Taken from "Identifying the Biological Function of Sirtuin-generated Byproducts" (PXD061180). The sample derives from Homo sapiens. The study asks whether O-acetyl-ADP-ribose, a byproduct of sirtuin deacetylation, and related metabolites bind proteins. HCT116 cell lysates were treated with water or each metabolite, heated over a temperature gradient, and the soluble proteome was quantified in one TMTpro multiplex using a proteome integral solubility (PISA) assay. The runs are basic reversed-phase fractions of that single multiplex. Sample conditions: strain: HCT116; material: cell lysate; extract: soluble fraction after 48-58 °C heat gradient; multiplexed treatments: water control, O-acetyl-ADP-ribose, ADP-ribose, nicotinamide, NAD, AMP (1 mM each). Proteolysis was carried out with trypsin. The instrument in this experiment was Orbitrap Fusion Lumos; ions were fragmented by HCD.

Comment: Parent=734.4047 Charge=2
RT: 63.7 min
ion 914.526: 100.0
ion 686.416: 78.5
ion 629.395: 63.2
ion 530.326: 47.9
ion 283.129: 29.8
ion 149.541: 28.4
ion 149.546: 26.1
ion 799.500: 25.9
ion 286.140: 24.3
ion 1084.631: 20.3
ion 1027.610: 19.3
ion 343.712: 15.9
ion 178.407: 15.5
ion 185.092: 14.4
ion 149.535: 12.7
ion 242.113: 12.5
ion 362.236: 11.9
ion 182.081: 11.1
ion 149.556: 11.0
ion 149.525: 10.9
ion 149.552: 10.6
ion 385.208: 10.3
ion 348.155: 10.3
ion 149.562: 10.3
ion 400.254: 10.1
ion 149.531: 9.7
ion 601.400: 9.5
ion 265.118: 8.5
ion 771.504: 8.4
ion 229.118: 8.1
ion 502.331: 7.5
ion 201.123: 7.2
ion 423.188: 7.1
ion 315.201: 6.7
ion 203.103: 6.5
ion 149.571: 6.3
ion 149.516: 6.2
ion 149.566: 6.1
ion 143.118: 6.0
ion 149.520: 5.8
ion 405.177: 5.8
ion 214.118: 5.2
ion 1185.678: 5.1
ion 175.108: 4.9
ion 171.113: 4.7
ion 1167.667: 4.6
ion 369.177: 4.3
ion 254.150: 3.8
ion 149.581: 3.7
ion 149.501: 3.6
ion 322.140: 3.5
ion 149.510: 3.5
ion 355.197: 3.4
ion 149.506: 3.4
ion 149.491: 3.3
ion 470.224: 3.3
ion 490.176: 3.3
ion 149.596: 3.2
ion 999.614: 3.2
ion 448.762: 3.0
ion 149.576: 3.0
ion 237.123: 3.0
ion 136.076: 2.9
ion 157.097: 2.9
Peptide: [TMTpro]-GPAVGIDLGTTY
Assignment confidence: secure, 99%
PTMs: a TMTpro tag on the N-terminus
Precursor error: +0.5 ppm
Neutral mass: 1466.795 Da
Stretches of unproven order: P2-A3
Peaks accounted for:
| m/z | ion |
|---|---|
| 136.08 | Imm-Y |
| 143.12 | int(AV-CO) |
| 157.10 | int(VG) |
| 171.11 | int(AV) |
| 175.11 | int(TT-CO) |
| 182.08 | y1 |
| 185.09 | int(TT-H2O) |
| 201.12 | int(ID-CO) |
| 203.10 | int(TT) |
| 229.12 | int(ID) |
| 265.12 | y2-H2O |
| 283.13 | y2 |
| 286.14 | int(GID) |
| 362.24 | b1 |
| 385.21 | int(VGID) |
| 423.19 | y4-H2O |
| 502.33 | a3 |
| 530.33 | b3 |
| 601.40 | a4 |
| 629.40 | b4 |
| 686.42 | b5 |
| 771.50 | a6 |
| 799.50 | b6 |
| 914.53 | b7 |
| 999.61 | a8 |
| 1027.61 | b8 |
| 1084.63 | b9 |
| 1167.67 | b10-H2O |
| 1185.68 | b10 |